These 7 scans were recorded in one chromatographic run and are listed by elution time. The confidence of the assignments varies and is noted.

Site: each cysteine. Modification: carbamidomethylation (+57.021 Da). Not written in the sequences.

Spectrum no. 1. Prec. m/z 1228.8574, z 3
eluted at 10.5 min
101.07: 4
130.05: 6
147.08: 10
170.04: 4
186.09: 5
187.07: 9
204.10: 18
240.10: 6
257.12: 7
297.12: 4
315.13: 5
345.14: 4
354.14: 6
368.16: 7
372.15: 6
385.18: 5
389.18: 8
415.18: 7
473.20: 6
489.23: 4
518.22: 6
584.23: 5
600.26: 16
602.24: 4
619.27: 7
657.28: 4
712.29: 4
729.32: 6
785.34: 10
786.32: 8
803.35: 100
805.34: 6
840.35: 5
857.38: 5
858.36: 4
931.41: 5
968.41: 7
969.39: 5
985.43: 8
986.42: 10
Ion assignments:
y1: 147.08
y2: 204.10
y4: 389.18
y5: 518.22
y6: 619.27
y8: 803.35
y9: 931.41
b3: 345.14
b4: 473.20
b6: 729.32
b7: 857.38
b8: 986.42
y1-NH3: 130.05
y2-H2O: 186.09
y2-NH3: 187.07
y3-NH3: 315.13
y4-NH3: 372.15
y6-NH3: 602.24
y8-H2O: 785.34
y8-NH3: 786.32
b5-NH3: 584.23
b6-NH3: 712.29
b7-NH3: 840.35
b8-H2O: 968.41
b8-NH3: 969.39
int QQ: 257.12
int QQQ: 385.18
int PSTE: 415.18
int PSTEGQ: 600.26
imm Q: 101.07
Best match: TDQQQQQQ(deam)PTDQQQQGGENTGNNQAQPSTEGQGQ
Certainty: long shot, 25%
Other contenders: TDQQQQQ(deam)QPTDQQQQGGENTGNNQAQPSTEGQGQ, long shot, 20%; TDQQQ(deam)QQQPTDQQQQGGENTGNNQAQPSTEGQGQ, long shot, 10%

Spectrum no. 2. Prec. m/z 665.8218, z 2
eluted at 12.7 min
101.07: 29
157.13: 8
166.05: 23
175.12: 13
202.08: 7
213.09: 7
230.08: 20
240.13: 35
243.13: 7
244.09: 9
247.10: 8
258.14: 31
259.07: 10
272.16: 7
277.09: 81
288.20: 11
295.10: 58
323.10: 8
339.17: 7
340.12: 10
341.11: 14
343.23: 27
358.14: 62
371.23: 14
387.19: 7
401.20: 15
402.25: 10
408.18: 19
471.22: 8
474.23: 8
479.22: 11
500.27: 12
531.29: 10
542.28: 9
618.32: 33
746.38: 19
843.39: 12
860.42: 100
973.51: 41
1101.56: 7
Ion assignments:
y1: 175.12
y2: 288.20
y3: 402.25
y4: 531.29
y5: 618.32
y6: 746.38
y7: 860.42
y8: 973.51
y9: 1101.56
b2: 230.08
b3: 358.14
b4: 471.22
y7-NH3: 843.39
y9-H2O++: 542.28
b3-H2O: 340.12
b3-NH3: 341.11
a2: 202.08
int EN: 244.09
imm Q: 101.07
Best match: N(deam)NQINQSENLR
Certainty: toss-up, 60%
Other contenders: NN(deam)QINQSENLR, long shot, 35%

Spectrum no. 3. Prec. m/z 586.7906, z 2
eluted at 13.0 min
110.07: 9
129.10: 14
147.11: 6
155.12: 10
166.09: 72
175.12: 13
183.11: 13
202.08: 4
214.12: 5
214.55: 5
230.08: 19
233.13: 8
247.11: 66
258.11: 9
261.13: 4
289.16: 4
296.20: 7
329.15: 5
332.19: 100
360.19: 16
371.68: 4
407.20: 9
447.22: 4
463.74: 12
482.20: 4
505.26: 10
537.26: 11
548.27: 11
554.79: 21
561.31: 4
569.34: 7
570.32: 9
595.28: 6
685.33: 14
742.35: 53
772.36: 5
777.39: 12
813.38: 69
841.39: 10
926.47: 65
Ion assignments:
y1: 175.12
y3: 447.22
y4: 548.27
y5: 685.33
y6: 742.35
y6++: 371.68
y7: 813.38
y7++: 407.20
y8: 926.47
y8++: 463.74
y9++: 537.26
b2: 247.11
b3: 360.19
y9-CH4SO++: 505.26
b2-CH4SO: 183.11
b3-CH4SO: 296.20
b6-CH4SO: 561.31
precursor-CH4SO++: 554.79
int M(ox)I-CO: 233.13
int M(ox)I: 261.13
imm H: 110.07
Best match: VM(ox)IAGHTD(me)E(me)R
Certainty: toss-up, 45%
Other contenders: VM(ox)IAGHTDE(me)R(me), toss-up, 45%

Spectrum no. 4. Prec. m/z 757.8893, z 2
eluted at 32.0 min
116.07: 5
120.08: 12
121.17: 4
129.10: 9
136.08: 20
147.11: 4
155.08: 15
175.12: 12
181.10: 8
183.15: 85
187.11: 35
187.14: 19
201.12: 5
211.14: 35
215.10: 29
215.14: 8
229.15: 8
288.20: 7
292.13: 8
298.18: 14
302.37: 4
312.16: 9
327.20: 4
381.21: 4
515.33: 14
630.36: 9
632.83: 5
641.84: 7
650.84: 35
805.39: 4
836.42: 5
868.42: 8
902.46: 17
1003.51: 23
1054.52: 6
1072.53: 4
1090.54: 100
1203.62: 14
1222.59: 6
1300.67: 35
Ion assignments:
y1: 175.12
y2: 288.20
y4: 515.33
y5: 630.36
y7: 902.46
y8: 1003.51
y9: 1090.54
y10: 1203.62
y11: 1300.67
y11++: 650.84
b2: 215.10
b3: 312.16
y9-H2O: 1072.53
y11-H2O++: 641.84
a2: 187.11
int PI-CO: 183.15
int IS: 201.12
int PI: 211.14
int PIS: 298.18
Best match: AE(me)PISTE(me)EDNLIR
Certainty: toss-up, 50%
Other contenders: AE(me)PISTEE(me)DNLIR, toss-up, 40%

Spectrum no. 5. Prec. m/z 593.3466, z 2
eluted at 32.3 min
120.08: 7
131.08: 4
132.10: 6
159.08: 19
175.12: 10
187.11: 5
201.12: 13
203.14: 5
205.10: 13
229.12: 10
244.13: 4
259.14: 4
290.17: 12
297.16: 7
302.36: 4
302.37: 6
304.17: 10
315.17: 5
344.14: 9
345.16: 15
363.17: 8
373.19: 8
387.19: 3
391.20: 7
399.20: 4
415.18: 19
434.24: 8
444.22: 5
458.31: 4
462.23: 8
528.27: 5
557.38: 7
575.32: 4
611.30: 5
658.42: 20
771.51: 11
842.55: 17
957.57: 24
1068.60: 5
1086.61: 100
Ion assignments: no ion series assigned
Best match: no confident match

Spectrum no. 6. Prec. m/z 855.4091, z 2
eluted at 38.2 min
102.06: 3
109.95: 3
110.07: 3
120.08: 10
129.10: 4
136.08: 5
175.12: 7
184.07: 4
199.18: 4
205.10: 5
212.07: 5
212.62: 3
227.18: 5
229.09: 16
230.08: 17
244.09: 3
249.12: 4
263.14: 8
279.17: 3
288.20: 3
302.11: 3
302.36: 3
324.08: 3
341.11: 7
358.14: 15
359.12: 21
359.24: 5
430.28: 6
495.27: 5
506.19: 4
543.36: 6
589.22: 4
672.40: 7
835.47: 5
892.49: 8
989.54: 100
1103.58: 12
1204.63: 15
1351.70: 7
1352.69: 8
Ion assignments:
y1: 175.12
y2: 288.20
y3: 359.24
y4: 430.28
y5: 543.36
y6: 672.40
y7: 835.47
y8: 892.49
y9: 989.54
y9++: 495.27
y10: 1103.58
y11: 1204.63
y12: 1351.70
b2: 230.08
b3: 359.12
b4: 506.19
b2-H2O: 212.07
b3-H2O: 341.11
b5-H2O: 589.22
int NE: 244.09
int FT: 249.12
imm E: 102.06
imm F: 120.08
imm Y: 136.08
Best match: N(deam)NEFTNPGYELAALR
Certainty: toss-up, 50%
Other contenders: NN(deam)EFTNPGYELAALR, toss-up, 45%

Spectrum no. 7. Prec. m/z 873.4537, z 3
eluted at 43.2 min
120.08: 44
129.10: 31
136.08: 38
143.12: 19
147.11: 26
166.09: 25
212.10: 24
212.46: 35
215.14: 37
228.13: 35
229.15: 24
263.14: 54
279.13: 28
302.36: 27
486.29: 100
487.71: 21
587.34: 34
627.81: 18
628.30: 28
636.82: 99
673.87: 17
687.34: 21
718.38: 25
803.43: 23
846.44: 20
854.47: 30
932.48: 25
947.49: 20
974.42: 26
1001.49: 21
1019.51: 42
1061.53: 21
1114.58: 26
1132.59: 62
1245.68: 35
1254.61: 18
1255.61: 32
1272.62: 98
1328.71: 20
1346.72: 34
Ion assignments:
y1: 147.11
y4: 486.29
y5: 587.34
y6: 718.38
y7: 846.44
y8: 947.49
y9: 1061.53
y11: 1272.62
y11++: 636.82
y12++: 687.34
b2: 215.14
b7: 803.43
b8: 932.48
b9: 1019.51
b10: 1132.59
b11: 1245.68
b12: 1346.72
b12++: 673.87
y1-H2O: 129.10
y11-H2O: 1254.61
y11-NH3: 1255.61
y11-H2O++: 627.81
y11-NH3++: 628.30
b9-H2O: 1001.49
b10-H2O: 1114.58
b12-H2O: 1328.71
int PN: 212.10
Best match: LTD(me)LSKMESLLTPNNTQMTPLEK
Certainty: toss-up, 45%
Other contenders: LTDLSKME(me)SLLTPNNTQMTPLEK, long shot, 30%; LTDLSK(me)MESLLTPNNTQMTPLEK, long shot, 15%

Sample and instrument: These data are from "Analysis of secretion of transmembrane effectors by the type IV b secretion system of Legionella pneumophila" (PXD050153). Sampled organism(s): Legionella pneumophila. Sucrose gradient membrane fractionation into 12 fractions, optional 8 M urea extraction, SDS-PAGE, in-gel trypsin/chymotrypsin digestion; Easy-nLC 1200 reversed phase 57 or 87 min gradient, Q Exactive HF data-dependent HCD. Protein cleavage by trypsin. Fragmentation was done with HCD.